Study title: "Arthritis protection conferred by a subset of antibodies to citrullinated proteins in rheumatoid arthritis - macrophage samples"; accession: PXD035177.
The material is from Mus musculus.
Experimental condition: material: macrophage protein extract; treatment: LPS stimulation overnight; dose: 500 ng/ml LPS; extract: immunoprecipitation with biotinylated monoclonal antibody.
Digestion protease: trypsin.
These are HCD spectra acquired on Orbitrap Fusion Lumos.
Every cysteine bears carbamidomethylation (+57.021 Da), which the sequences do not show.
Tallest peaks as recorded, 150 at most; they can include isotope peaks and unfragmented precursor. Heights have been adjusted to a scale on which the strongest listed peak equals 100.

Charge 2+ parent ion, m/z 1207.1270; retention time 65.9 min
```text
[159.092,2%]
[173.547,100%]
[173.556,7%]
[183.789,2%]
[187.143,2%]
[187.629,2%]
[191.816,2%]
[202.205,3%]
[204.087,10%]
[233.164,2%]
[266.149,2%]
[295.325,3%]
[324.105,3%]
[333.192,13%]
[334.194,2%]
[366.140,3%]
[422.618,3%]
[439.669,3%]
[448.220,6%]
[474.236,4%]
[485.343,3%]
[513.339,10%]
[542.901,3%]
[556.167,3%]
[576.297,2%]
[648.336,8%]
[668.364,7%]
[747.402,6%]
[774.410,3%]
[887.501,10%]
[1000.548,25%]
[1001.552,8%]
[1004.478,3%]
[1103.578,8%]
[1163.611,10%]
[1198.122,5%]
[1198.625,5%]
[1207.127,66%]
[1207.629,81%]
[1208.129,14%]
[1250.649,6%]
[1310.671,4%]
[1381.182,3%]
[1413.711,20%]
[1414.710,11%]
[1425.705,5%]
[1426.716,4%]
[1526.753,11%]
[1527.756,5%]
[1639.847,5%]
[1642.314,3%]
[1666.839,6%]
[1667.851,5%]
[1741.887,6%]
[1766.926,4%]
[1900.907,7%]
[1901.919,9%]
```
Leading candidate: KATLVCTITDFYPGVVTVDWK - 99%
Calculated monoisotopic mass: 2412.2399 Da
Error: -0.2 ppm
Matched intensity: 68%
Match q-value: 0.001
Precursor neutral mass: 2412.239 Da
Order not fixed by the main ion series: K1-V5, C6-T7, P13-V15, T17-V18, W20-K21
Fragment matches: 159.09 is imm W, 333.19 is y2, 334.19 is y2 13C, 448.22 is y3, 474.24 is int TLVC, 485.34 is a5, 513.34 is b5, 648.34 is y5, 747.40 is y6, 774.41 is b7, 887.50 is b8, 1000.55 is y9, 1001.55 is y9 13C, 1103.58 is b10, 1163.61 is y10, 1198.12 is precursor-H2O++, 1198.63 is precursor-H2O++ 13C, 1207.13 is precursor++, 1207.63 is precursor++ 13C, 1208.13 is precursor++ 13C2, 1250.65 is b11, 1310.67 is y11, 1413.71 is b12, 1414.71 is b12 13C, 1425.71 is y12, 1426.72 is y12 13C, 1526.75 is y13, 1527.76 is y13 13C, 1639.85 is y14, 1666.84 is b15, 1667.85 is b15 13C, 1900.91 is y16, 1901.92 is y16 13C